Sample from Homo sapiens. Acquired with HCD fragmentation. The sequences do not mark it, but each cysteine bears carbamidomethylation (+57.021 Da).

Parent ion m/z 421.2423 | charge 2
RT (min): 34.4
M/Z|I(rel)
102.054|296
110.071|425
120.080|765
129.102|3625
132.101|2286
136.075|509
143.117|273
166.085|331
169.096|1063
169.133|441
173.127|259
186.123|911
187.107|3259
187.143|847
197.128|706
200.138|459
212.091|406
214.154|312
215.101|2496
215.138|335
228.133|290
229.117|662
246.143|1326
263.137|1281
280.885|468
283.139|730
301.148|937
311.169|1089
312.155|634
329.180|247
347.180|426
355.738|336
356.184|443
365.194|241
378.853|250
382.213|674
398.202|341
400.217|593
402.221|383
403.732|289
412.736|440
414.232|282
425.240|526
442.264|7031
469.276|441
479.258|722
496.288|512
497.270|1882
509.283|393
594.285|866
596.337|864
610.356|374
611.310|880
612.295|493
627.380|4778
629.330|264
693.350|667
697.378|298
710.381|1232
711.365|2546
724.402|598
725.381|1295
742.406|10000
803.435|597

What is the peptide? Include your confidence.
VDGKPVNL
Chance of being right: 0.99
Competing matches: none

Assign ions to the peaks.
{"132.101": "y1", "169.133": "internal PV-CO", "186.123": "internal GK", "187.107": "a2", "197.128": "internal PV", "215.101": "b2", "228.133": "y2-H2O", "229.117": "y2-NH3", "246.143": "y2", "301.148": "internal DGK", "311.169": "internal PVN", "347.180": "b7-NH3 2+", "398.202": "internal DGKP", "400.217": "b4", "425.240": "y4-NH3", "442.264": "y4", "469.276": "a5", "479.258": "b5-H2O", "497.270": "b5", "596.337": "b6", "610.356": "y6-NH3", "627.380": "y6", "693.350": "b7-NH3", "710.381": "b7", "724.402": "y7-H2O", "725.381": "y7-NH3", "742.406": "y7"}

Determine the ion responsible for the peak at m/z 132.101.
m/z 132.101 represents y1, namely the last residue (L), charge 1+.